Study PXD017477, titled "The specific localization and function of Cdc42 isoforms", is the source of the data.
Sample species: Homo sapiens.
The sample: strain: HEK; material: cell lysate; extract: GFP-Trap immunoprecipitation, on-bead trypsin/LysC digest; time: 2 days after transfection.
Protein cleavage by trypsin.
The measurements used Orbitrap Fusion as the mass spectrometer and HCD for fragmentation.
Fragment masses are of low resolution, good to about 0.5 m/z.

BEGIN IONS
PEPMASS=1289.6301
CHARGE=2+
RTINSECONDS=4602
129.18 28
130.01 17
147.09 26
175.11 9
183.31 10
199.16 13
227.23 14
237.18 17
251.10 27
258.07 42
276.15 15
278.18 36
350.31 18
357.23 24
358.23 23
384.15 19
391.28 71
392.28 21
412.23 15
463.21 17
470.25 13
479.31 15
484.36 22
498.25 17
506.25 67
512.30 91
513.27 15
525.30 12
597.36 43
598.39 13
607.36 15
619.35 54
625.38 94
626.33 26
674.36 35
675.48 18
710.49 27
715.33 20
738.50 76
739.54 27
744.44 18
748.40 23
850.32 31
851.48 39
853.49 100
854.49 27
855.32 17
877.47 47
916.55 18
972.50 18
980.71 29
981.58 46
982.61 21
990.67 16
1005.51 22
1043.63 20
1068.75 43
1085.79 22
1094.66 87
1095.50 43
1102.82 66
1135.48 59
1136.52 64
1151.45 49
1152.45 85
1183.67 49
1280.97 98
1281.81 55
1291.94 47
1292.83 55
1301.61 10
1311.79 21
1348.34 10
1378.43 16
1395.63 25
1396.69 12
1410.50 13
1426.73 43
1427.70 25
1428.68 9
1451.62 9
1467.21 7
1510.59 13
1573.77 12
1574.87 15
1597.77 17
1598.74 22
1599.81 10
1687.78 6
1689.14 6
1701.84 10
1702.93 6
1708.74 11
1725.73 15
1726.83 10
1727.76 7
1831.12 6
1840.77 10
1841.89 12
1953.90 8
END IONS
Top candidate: KFVHLLDQSDQDFQEELDLMK - secure, 99%
Formula: C114H176N28O38S; Species: Homo sapiens; Residues whose order the peaks leave open: K1-F2
Fragment matches:
| m/z | ion |
|---|---|
| 129.18 | y1-H2O |
| 147.09 | y1 |
| 276.15 | b2 |
| 278.18 | y2 |
| 357.23 | b3-H2O |
| 391.28 | y3 |
| 392.28 | y3 iso1 |
| 484.36 | a4 |
| 506.25 | y4 |
| 512.30 | b4 |
| 513.27 | b4 iso1 |
| 607.36 | b5-H2O |
| 619.35 | y5 |
| 625.38 | b5 |
| 626.33 | b5 iso1 |
| 710.49 | a6 |
| 738.50 | b6 |
| 739.54 | b6 iso1 |
| 748.40 | y6 |
| 851.48 | b14(2+) |
| 853.49 | b7 |
| 854.49 | b7 iso1 |
| 877.47 | y7 |
| 980.71 | b16(2+) |
| 981.58 | b8 |
| 982.61 | b8 iso1 |
| 1005.51 | y8 |
| 1068.75 | b9 |
| 1094.66 | b18(2+) |
| 1102.82 | y18(2+) |
| 1152.45 | y9 or y19(2+) |
| 1183.67 | b10 |
| 1280.97 | precursor-H2O(2+) |
| 1311.79 | b11 |
| 1395.63 | y11 |
| 1396.69 | y11 iso1 |
| 1426.73 | b12 |
| 1427.70 | b12 iso1 |
| 1510.59 | y12 |
| 1573.77 | b13 |
| 1574.87 | b13 iso1 |
| 1597.77 | y13 |
| 1701.84 | b14 |
| 1702.93 | b14 iso1 |
| 1708.74 | y14-NH3 |
| 1725.73 | y14 |
| 1726.83 | y14 iso1 |
| 1831.12 | b15 |
| 1840.77 | y15 |
| 1841.89 | y15 iso1 |
| 1953.90 | y16 |